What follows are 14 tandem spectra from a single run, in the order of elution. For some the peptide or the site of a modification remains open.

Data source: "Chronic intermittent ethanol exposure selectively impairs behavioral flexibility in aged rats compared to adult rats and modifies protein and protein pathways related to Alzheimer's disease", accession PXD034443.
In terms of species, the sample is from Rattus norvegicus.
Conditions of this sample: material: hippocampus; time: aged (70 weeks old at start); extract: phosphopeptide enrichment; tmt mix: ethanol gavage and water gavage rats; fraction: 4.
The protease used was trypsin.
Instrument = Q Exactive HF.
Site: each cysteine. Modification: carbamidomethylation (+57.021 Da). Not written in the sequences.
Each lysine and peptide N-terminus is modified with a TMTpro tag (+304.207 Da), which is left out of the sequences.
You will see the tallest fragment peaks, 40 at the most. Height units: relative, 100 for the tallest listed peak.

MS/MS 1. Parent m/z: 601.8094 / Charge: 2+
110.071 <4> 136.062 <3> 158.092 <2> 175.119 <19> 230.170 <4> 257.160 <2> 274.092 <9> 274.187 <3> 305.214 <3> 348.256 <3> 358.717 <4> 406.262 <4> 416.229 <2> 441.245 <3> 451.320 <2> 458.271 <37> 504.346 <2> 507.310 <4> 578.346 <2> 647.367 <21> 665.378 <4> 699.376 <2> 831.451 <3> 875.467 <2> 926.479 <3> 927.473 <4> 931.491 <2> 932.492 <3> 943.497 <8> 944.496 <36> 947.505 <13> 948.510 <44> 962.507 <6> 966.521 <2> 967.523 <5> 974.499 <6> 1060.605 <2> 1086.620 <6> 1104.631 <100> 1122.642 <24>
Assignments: 175.119 -> y1 +R, 274.187 -> y2 +V, 458.271 -> y4 +PS, 406.262 -> b1 +T, 507.310 -> b2 +T, 578.346 -> b3 +A, 158.092 -> y1-NH3, 257.160 -> y2-NH3, 441.245 -> y4-NH3, 699.376 -> y7-H3PO4, 647.367 -> b4-H3PO4, 831.451 -> b6-H3PO4, 305.214 -> cleaved tag
Candidate peptides:
- TTAS[+79.9663]PSVR (prob. 0.99)
Calculated mass: 1201.6029 Da | Matched intensity: 26%

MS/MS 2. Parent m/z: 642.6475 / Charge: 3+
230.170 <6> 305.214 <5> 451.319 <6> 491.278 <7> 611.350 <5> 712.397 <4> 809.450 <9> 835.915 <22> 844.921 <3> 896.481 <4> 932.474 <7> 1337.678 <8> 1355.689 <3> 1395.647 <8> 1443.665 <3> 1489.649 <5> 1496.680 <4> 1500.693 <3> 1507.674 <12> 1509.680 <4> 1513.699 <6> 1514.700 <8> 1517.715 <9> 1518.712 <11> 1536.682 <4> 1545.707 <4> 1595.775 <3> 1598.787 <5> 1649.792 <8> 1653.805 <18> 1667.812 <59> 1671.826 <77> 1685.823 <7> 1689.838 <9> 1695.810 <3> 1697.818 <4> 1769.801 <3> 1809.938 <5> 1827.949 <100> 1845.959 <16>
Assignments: 451.319 -> y1 +K, 611.350 -> y2 +C, 712.397 -> y3 +T, 809.450 -> y4 +P, 896.481 -> y5 +S, 491.278 -> b2 +AD, 1337.678 -> y9-H3PO4, 932.474 -> b6-H3PO4, 305.214 -> cleaved tag
Candidate peptides:
- ADS[+79.9663]RSESPTCK (prob. 0.40)
- ADSRS[+79.9663]ESPTCK (prob. 0.40)
- ADSRSES[+79.9663]PTCK (prob. 0.10)

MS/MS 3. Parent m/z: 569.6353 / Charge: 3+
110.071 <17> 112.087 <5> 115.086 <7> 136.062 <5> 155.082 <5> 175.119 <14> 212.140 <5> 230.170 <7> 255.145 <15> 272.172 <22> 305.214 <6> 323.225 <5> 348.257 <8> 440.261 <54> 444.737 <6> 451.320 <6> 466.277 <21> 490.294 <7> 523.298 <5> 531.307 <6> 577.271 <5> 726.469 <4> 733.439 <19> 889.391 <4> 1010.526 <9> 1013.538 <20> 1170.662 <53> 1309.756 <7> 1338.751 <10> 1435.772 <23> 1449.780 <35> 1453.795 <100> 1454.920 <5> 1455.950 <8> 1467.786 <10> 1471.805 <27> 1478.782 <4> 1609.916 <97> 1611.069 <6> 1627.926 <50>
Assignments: 175.119 -> y1 +R, 272.172 -> y2 +P, 440.261 -> y4 +PA, 490.294 -> b3 +GGA, 255.145 -> y2-NH3, 523.298 -> y5-H3PO4, 733.439 -> y7-H3PO4, 112.087 -> Imm-R-NH3, 305.214 -> cleaved tag
Candidate peptides:
- GGATERPLT[+79.9663]PAPR (prob. 0.98)
Calculated mass: 1705.8837 Da | Matched intensity: 20%

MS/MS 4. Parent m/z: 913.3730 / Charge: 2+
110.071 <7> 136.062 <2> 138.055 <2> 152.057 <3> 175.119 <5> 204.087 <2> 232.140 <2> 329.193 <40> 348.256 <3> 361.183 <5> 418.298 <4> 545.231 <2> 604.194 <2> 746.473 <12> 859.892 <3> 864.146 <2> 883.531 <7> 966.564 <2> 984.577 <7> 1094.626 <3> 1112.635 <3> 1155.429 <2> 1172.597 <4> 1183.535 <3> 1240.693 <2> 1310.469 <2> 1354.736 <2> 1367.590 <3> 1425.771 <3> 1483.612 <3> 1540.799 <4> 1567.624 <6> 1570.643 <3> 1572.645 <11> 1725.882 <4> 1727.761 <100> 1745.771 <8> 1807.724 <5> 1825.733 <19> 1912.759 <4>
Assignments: 175.119 -> y1 +R, 232.140 -> y2 +G, 361.183 -> y3 +E, 418.298 -> b1 +L, 1183.535 -> b8, 545.231 -> y5-H3PO4, 1310.469 -> y12-H3PO4, 1367.590 -> b10-H3PO4, 1825.733 -> precursor
Candidate peptides:
- LCTCGTADS[+79.9663]DEGR (prob. 0.90)
Calculated mass: 1824.7344 Da | Matched intensity: 15%

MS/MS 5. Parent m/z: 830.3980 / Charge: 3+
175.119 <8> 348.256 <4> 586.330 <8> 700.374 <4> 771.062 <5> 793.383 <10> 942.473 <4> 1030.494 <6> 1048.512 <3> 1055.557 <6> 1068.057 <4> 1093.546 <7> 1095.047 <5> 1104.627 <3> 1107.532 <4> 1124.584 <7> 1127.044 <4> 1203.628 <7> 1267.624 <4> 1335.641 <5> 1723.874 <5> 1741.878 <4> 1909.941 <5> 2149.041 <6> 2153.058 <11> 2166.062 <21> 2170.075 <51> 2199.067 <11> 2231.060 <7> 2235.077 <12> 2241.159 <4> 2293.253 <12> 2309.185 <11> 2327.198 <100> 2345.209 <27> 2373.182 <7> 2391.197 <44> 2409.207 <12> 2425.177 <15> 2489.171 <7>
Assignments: 175.119 -> y1 +R, 586.330 -> y5, 700.374 -> y6 +N, 942.473 -> y8 +NQ, 1055.557 -> y9 +L, 1267.624 -> b8, 1124.584 -> y10-H3PO4, 1723.874 -> y15-H3PO4, 1203.628 -> b8-CH4SO, 2489.171 -> precursor
Candidate peptides:
- SM[+15.9949]ESLRQDS[+79.9663]LNQNPVSQR (prob. 0.90)
Calculated mass: 2488.1702 Da | Matched intensity: 12%

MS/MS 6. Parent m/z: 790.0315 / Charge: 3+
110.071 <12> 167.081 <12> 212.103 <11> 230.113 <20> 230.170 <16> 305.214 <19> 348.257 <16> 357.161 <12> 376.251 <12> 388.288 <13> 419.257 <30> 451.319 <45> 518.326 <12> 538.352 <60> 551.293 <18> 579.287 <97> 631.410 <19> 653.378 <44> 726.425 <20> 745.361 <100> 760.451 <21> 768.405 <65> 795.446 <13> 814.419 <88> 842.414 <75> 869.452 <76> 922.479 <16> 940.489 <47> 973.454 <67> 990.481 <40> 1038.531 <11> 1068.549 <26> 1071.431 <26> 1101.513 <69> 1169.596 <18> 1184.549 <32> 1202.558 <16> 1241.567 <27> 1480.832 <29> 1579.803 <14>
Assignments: 451.319 -> y1 +K, 538.352 -> y2 +S, 653.378 -> y3 +D, 768.405 -> y4 +D, 869.452 -> y5 +T, 940.489 -> y6 +A, 1068.549 -> y8 +GA, 1169.596 -> y9 +T, 419.257 -> b1 +N, 579.287 -> b2 +C, 1071.431 -> b6, 922.479 -> y6-H2O, 745.361 -> b4-H3PO4, 842.414 -> b5-H3PO4, 973.454 -> b6-H3PO4, 1101.513 -> b7-H3PO4, 1202.558 -> b8-H3PO4, 551.293 -> a2, 1184.549 -> precursor++, 212.103 -> internal QT-H2O, 230.113 -> internal QT, 357.161 -> internal PMQ, 305.214 -> cleaved tag
Candidate peptides:
- NCPS[+79.9663]PMQTGAATDDSK (prob. 0.99)
Calculated mass: 2367.0733 Da | Matched intensity: 72%

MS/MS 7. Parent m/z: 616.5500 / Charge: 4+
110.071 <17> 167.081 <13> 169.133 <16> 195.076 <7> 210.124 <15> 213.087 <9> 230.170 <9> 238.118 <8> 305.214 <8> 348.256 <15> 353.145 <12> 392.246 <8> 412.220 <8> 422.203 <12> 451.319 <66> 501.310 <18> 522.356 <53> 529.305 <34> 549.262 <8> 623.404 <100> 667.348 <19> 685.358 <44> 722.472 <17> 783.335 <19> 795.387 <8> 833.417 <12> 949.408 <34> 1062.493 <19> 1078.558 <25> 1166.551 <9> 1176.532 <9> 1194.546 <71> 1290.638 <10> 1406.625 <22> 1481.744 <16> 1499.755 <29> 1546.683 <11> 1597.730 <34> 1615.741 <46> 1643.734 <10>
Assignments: 451.319 -> y1 +K, 522.356 -> y2 +A, 623.404 -> y3 +T, 722.472 -> y4 +V, 392.246 -> b1 +S, 529.305 -> b2 +H, 783.335 -> b4 +SS[+79.9663], 1194.546 -> b8, 1406.625 -> b10 +PD, 685.358 -> b4-H3PO4, 949.408 -> b6-H2O, 1062.493 -> b7-H2O, 1176.532 -> b8-H2O, 1546.683 -> b12-H3PO4, 1643.734 -> b13-H3PO4, 501.310 -> a2, 1166.551 -> a8, 213.087 -> internal PD, 412.220 -> internal PSLN, 110.071 -> Imm-H, 305.214 -> cleaved tag
Candidate peptides:
- SHSS[+79.9663]PSLNPDAS[+79.9663]PVTAK (prob. 0.50)
- SHS[+79.9663]SPSLNPDAS[+79.9663]PVTAK (prob. 0.30)
- SHSS[+79.9663]PS[+79.9663]LNPDASPVTAK (prob. 0.10)
- SHS[+79.9663]SPS[+79.9663]LNPDASPVTAK (prob. 0.05)

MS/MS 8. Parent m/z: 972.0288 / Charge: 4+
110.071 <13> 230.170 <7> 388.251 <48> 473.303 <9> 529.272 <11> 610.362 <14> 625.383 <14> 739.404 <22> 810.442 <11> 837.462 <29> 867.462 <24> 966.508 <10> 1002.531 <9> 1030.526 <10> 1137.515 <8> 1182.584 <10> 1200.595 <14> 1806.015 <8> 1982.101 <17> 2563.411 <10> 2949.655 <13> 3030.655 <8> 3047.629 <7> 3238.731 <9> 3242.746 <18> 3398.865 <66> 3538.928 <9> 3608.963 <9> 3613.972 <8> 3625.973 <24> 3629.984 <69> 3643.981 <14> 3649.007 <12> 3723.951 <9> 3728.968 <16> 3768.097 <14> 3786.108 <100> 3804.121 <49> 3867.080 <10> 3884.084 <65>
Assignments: 625.383 -> y3 +SSK, 837.462 -> y5 +PD, 966.508 -> y6 +E, 1982.101 -> y13, 1806.015 -> b14-H3PO4, 3030.655 -> b22-H2O, 3242.746 -> b24-H2O
Candidate peptides:
- T[+79.9663]PALSPQRPLTTQQPQSGTLKEPDSSK (prob. 0.50)
- TPALS[+79.9663]PQRPLTTQQPQSGTLKEPDSSK (prob. 0.05)

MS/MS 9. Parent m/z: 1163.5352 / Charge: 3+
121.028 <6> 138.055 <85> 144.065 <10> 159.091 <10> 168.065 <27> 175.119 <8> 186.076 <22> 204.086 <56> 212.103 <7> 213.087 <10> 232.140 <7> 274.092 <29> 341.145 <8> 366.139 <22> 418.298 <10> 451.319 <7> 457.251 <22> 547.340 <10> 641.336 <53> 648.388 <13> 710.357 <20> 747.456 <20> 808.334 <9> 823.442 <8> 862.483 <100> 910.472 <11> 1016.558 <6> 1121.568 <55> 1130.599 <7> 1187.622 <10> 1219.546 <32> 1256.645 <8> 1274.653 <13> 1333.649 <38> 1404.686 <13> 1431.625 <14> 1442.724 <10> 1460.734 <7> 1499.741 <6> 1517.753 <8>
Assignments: 175.119 -> y1 +R, 232.140 -> y2 +G, 457.251 -> y4 +PQ, 641.336 -> y6 +PS, 808.334 -> y7 +S[+79.9663], 1219.546 -> y11, 1431.625 -> y13 +PD, 418.298 -> b1 +L, 547.340 -> b2 +E, 648.388 -> b3 +T, 747.456 -> b4 +V, 862.483 -> b5 +D, 1016.558 -> b7 +PG, 1130.599 -> b9 +GG, 1187.622 -> b10 +G, 1274.653 -> b11 +S, 1460.734 -> b12 +W, 1517.753 -> b13 +G, 710.357 -> y7-H3PO4, 823.442 -> y8-H3PO4, 910.472 -> y9-H3PO4, 1121.568 -> y11-H3PO4, 1333.649 -> y13-H3PO4, 1404.686 -> y14-H3PO4, 1256.645 -> b11-H2O, 1442.724 -> b12-H2O, 1499.741 -> b13-H2O, 212.103 -> internal PN, 213.087 -> internal DP, 341.145 -> internal PDQ, 159.091 -> Imm-W
Candidate peptides:
- LETVDPGGGGSWGPDQEAPDPNSLS[+79.9663]PSPQGR (prob. 0.98)
Calculated mass: 3487.5854 Da | Matched intensity: 68%

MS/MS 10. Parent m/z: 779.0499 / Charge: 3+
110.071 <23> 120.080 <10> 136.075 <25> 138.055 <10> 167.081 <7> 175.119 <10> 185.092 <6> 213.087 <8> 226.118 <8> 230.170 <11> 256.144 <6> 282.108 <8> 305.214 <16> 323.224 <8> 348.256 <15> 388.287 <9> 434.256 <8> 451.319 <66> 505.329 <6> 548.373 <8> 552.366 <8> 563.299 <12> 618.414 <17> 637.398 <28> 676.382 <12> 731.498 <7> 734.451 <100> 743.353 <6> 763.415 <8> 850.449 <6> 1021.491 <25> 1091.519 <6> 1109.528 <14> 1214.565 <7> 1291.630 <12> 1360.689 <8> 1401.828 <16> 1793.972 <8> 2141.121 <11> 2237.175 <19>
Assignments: 451.319 -> y1 +K, 637.398 -> y2 +W, 734.451 -> y3 +P, 743.353 -> y10++, 434.256 -> b1 +E, 563.299 -> b2 +E, 676.382 -> b3 +L, 763.415 -> b4 +S, 850.449 -> b5 +S, 1109.528 -> b8 +GDS, 1091.519 -> b8-H2O, 1291.630 -> b10-H3PO4, 185.092 -> internal PD-CO, 213.087 -> internal PD, 305.214 -> cleaved tag
Candidate peptides:
- EELSSGDSLS[+79.9663]PDPWK (prob. 0.95)
Calculated mass: 2334.1278 Da | Matched intensity: 51%

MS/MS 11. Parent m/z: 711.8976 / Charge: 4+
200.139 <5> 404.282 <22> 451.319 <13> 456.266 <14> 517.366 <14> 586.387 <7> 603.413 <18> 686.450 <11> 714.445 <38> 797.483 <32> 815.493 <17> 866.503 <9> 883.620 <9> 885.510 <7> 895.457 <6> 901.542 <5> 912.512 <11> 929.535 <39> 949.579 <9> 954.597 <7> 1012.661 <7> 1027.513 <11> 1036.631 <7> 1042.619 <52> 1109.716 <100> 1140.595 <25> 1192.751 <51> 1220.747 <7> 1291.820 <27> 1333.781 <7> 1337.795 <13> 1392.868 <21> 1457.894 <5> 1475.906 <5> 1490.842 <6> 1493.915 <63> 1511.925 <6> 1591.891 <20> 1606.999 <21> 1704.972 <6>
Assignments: 451.319 -> y1 +K, 883.620 -> y2 +K, 1012.661 -> y3 +E, 1109.716 -> y4 +P, 1490.842 -> y7 +TVT[+79.9663], 1591.891 -> y8 +T, 1704.972 -> y9 +I, 404.282 -> b1 +V, 517.366 -> b2 +I, 1027.513 -> b6, 1140.595 -> b7 +L, 1192.751 -> y5-H3PO4, 1291.820 -> y6-H3PO4, 1392.868 -> y7-H3PO4, 1493.915 -> y8-H3PO4, 1606.999 -> y9-H3PO4, 586.387 -> b3-H3PO4, 714.445 -> b4-H3PO4, 815.493 -> b5-H3PO4, 895.457 -> b5-H2O, 929.535 -> b6-H3PO4, 1042.619 -> b7-H3PO4
Candidate peptides:
- VIS[+79.9663]QTNLITTVT[+79.9663]PEKK (prob. 0.95)
Calculated mass: 2843.5632 Da | Matched intensity: 76%

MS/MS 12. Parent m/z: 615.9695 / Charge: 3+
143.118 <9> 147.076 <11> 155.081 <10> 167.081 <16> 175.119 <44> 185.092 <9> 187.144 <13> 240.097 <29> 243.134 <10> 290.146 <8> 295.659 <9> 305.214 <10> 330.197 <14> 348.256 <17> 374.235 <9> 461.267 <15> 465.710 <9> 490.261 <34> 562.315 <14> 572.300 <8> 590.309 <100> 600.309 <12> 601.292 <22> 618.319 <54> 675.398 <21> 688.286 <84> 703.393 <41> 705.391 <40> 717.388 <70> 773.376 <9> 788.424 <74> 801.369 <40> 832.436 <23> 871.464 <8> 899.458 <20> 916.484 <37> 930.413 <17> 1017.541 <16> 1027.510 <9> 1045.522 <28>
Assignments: 175.119 -> y1 +R, 290.146 -> y2 +D, 490.261 -> y4 +SL, 618.319 -> y5 +Q, 717.388 -> y6 +V, 788.424 -> y7 +A, 916.484 -> y8 +Q, 1045.522 -> y9 +E, 688.286 -> b3 +S[+79.9663]SE, 801.369 -> b4 +I, 930.413 -> b5 +E, 600.309 -> y5-H2O, 601.292 -> y5-NH3, 899.458 -> y8-NH3, 1027.510 -> y9-H2O, 461.267 -> b2-H3PO4, 590.309 -> b3-H3PO4, 703.393 -> b4-H3PO4, 832.436 -> b5-H3PO4, 773.376 -> a4, 243.134 -> internal EI, 305.214 -> cleaved tag
Candidate peptides:
- S[+79.9663]SEIEQAVQSLDR (prob. 0.60)
- SS[+79.9663]EIEQAVQSLDR (prob. 0.35)

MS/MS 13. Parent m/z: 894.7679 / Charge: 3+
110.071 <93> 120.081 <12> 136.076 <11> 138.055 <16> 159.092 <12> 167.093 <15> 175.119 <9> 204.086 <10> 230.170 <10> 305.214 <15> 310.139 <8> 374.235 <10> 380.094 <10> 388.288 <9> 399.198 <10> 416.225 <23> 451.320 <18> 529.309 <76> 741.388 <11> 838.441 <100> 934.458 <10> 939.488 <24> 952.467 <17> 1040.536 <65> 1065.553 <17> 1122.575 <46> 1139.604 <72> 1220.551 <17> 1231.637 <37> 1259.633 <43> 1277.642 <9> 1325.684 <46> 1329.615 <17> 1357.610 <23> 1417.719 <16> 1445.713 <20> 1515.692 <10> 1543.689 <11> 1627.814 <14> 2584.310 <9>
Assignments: 175.119 -> y1 +R, 416.225 -> y4 +PGS, 529.309 -> y5 +I, 741.388 -> y7 +PD, 838.441 -> y8 +P, 939.488 -> y9 +T, 1040.536 -> y10 +T, 1139.604 -> y11 +V, 1325.684 -> y12 +W, 1220.551 -> b9, 1357.610 -> b10 +H, 1543.689 -> b11 +W, 399.198 -> y4-NH3, 952.467 -> b7-H3PO4, 1065.553 -> b8-H3PO4, 1122.575 -> b9-H3PO4, 1259.633 -> b10-H3PO4, 1445.713 -> b11-H3PO4, 1329.615 -> a10, 1515.692 -> a11, 310.139 -> internal PPD, 110.071 -> Imm-H, 120.081 -> Imm-F, 159.092 -> Imm-W, 305.214 -> cleaved tag
Candidate peptides:
- S[+79.9663]FGSGTELGHWVTTPPDIPGSR (prob. 0.90)
Calculated mass: 2681.2811 Da | Matched intensity: 80%

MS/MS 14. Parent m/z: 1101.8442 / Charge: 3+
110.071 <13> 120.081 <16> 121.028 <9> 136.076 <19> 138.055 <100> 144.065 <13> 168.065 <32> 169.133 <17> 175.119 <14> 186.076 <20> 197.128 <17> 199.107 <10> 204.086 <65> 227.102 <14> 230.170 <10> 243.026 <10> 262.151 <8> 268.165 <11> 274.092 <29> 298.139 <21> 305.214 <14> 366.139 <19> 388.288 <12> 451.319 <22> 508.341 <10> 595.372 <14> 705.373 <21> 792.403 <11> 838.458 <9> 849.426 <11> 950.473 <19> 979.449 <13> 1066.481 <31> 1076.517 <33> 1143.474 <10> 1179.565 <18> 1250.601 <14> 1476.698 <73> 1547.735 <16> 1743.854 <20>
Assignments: 175.119 -> y1 +R, 979.449 -> y9, 1066.481 -> y10 +S, 1179.565 -> y11 +L, 1250.601 -> y12 +A, 1476.698 -> y14 +PE, 1547.735 -> y15 +A, 1743.854 -> y17 +PV, 705.373 -> b4, 792.403 -> b5 +S, 849.426 -> b6 +G, 950.473 -> b7 +T, 1076.517 -> b9-H3PO4, 268.165 -> internal PVA, 298.139 -> internal APE, 305.214 -> cleaved tag
Candidate peptides:
- AEAESGTGS[+79.9663]PTSTPVAPEALSSEMSELGAR (prob. 0.75)
- AEAESGTGSPTST[+79.9663]PVAPEALSSEMSELGAR (prob. 0.05)